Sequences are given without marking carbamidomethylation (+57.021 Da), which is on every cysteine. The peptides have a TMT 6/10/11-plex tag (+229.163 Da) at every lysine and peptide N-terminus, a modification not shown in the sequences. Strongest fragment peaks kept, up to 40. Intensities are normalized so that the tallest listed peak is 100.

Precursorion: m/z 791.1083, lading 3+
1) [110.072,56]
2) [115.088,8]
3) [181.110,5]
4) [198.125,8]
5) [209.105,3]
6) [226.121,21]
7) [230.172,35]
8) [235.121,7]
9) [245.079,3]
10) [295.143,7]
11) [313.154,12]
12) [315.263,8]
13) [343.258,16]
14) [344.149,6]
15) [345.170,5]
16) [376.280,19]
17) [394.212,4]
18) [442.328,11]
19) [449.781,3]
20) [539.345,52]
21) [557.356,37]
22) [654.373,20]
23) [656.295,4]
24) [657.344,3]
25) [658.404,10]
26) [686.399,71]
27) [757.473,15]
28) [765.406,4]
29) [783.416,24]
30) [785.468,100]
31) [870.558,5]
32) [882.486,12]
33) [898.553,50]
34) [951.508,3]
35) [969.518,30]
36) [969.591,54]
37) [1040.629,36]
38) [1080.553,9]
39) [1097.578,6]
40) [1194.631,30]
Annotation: 376.280 -> y1, 539.345 -> y2, 654.373 -> y3, 783.416 -> y4, 882.486 -> y5, 969.518 -> y6, 1097.578 -> y7, 1194.631 -> y8, 343.258 -> b1, 442.328 -> b2, 557.356 -> b3, 686.399 -> b4, 785.468 -> b5, 898.553 -> b6, 969.591 -> b7, 1040.629 -> b8, 765.406 -> y4-H2O, 951.508 -> y6-H2O, 1080.553 -> y7-NH3, 657.344 -> y9-H2O++, 315.263 -> a1, 658.404 -> a4, 757.473 -> a5, 870.558 -> a6, 181.110 -> int AH-CO, 198.125 -> int PQ-CO, 209.105 -> int AH, 226.121 -> int PQ, 235.121 -> int HP, 245.079 -> int DE, 295.143 -> int PQS-H2O, 313.154 -> int PQS, 344.149 -> int VDE, 656.295 -> int PQSVED, 110.072 -> imm H, 230.172 -> tag ion
Peptide candidates: {"LVDEVIAAHPQSVEDYK": "almost certain"}
Modified residues: only the fixed ones | Theoretical neutral mass: 2370.2837 Da | Precursor error: +8.2 ppm | Matched intensity: 98% | Bonds covered: 16 of 16 | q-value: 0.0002 | Source protein: Aspartyl/glutamyl-tRNA(Asn/Gln) amidotransferase subunit B (gatB, B8FP47) | Stretches of unproven order: none

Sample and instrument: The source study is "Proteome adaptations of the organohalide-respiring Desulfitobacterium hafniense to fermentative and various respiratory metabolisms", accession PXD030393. Sample origin: Desulfitobacterium hafniense DCB-2. Sample details: strain: DCB-2; material: cells; extract: OFF-Gel peptide fraction; fraction: 01. Digestion was done with trypsin. Peptides were fragmented with HCD and the spectra were recorded on Orbitrap Fusion Lumos.